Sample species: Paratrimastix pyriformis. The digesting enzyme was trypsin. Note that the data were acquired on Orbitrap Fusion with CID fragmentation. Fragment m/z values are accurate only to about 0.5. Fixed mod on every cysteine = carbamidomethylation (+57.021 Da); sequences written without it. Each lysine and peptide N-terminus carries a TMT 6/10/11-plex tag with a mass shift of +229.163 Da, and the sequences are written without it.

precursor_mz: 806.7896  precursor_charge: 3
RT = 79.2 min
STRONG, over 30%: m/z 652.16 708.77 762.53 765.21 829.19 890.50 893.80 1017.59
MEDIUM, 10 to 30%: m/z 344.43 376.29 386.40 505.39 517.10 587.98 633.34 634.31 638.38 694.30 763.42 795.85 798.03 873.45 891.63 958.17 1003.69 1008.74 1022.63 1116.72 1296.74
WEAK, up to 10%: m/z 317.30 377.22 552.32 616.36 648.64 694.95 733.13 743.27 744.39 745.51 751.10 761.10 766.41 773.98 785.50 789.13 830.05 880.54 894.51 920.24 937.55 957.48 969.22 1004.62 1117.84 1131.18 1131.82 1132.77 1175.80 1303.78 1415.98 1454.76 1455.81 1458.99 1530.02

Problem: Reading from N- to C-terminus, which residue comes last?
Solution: Lysine, written K.

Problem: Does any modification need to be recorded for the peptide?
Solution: No modifications to list.

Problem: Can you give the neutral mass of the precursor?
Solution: 2417.347 Da = 3 × (m/z − 1.00728).

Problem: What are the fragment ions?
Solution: y3++ 317.30, y1 376.29, y1 isotope 377.22, b1 386.40, y2 505.39, b8++ 517.10, b10++ 587.98, y3-NH3 616.36, y3 633.34, y3 isotope 634.31, b11++ 652.16, y10++ 694.30, b12++ 708.77, y11++ 751.10, y4 762.53, y4 isotope 763.42, b13++ 765.21, b14++ 829.19, y5-NH3 873.45, y5 890.50, y5 isotope 891.63, b15++ 893.80, y15++ 920.24, b16++ 957.48, y6 1003.69, y6 isotope 1004.62, y7 1116.72, y7 isotope 1117.84, b12 1415.98

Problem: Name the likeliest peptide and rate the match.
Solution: RPPPSGPNAAQLLQEQEK (confident, 99%)

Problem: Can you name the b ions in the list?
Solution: b1, b8, b10, b11, b12, b13, b14, b15 and b16.

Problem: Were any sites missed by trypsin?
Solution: No, none.